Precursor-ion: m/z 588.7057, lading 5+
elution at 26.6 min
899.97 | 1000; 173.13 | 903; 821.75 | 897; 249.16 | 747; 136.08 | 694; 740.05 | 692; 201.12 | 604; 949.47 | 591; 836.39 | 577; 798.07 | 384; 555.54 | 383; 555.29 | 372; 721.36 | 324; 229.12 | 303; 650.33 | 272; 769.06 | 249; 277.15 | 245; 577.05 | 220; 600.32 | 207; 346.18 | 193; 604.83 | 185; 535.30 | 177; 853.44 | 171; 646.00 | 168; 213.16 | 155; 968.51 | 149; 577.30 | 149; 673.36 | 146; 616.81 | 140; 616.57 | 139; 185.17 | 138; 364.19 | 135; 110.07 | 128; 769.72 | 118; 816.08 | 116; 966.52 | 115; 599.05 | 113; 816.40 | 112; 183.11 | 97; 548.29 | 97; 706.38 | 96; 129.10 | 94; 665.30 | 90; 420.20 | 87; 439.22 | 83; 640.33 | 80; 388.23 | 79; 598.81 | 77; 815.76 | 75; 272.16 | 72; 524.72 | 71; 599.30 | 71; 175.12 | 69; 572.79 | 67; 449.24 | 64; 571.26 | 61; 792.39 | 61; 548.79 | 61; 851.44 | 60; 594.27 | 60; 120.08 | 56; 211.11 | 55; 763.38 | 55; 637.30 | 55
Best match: LYSIASSPNAHPEQVHLCVGAVRYTAR
Match probability: 99%
Alternative assignments: n/a
Modifications: none; Elemental formula: C129H203N39O38S; Error: +1.7 ppm; Matched intensity: 58%; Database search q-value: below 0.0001; Protein's organism: Akkermansia muciniphila; Observed mass: 2938.492 Da
Annotated peaks: 110.07 = imm H | 136.08 = imm Y | 173.13 = int SI-CO | 175.12 = y1 | 183.11 = int SI-H2O | 201.12 = int SI | 249.16 = a2 | 272.16 = int SIA | 277.15 = b2 | 346.18 = b3-H2O | 364.19 = b3 | 420.20 = int PNAH | 449.24 = y12+++ | 548.29 = y10++ | 600.32 = y16+++ | 604.83 = y11++ | 646.00 = y17+++ | 673.36 = y12++ | 740.05 = y20+++ | 769.06 = y21+++ | 798.07 = y22+++ | 821.75 = y23+++ | 851.44 = y15++ | 899.97 = y16++ | 968.51 = y17++
Likely co-fragmented peptide: EVLDADFAAAR, 2+, precursor 589.30. Ions: 229.12 = b2 | 388.23 = y4 | 535.30 = y5 | 650.33 = y6 | 721.36 = y7 | 836.39 = y8 | 949.47 = y9

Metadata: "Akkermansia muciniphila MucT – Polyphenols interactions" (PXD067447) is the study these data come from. The analysed material came from Akkermansia muciniphila ATCC BAA-835. Sample conditions: strain: MucT (ATCC BAA-835); material: cells; medium: basal medium; treatment: vehicle control; time: 21 h. Protein cleavage by trypsin. The peptide ions were fragmented by HCD; the mass spectrometer was Orbitrap Exploris 480.